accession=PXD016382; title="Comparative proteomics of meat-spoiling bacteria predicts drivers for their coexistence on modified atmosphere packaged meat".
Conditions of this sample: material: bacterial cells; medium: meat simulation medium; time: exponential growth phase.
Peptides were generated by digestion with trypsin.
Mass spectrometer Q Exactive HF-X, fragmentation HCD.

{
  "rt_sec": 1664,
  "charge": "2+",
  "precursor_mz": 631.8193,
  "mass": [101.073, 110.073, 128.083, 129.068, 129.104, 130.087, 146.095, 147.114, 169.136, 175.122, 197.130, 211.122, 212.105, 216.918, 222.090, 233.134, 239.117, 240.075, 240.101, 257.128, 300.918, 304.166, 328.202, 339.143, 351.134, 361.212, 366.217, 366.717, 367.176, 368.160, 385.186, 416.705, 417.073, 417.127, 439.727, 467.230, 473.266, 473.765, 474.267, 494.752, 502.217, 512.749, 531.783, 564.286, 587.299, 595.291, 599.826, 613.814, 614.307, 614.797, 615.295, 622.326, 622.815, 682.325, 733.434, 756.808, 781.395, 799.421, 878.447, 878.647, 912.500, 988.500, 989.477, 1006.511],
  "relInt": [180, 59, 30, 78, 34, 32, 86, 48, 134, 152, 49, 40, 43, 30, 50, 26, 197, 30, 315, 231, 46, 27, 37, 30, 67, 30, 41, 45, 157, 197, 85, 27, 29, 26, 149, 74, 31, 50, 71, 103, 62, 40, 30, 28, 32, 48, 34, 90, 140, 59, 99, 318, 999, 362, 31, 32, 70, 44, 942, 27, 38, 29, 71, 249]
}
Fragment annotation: y1 +R 175.122, y2 +E 304.166, y3 +Y 467.230, y4 +Q 595.291, y5 +S 682.325, y6 +V 781.395, y7 +P 878.447, y7++ 439.727, y8 +Q 1006.511, b2 +QQ 257.128, b3 +Q 385.186, y8-H2O 988.500, y8-NH3 989.477, y8-H2O++ 494.752, b2-H2O 239.117, b2-NH3 240.101, b3-H2O 367.176, b3-NH3 368.160, b5-NH3 564.286, a1 101.073, precursor-H2O++ 622.815, int. PV-CO 169.136, int. PV 197.130
Plausible peptides:
1. QQQPVSQYER (confidence 99%)
Precursor error: +15.0 ppm | Cleavages seen: 8 of 9 | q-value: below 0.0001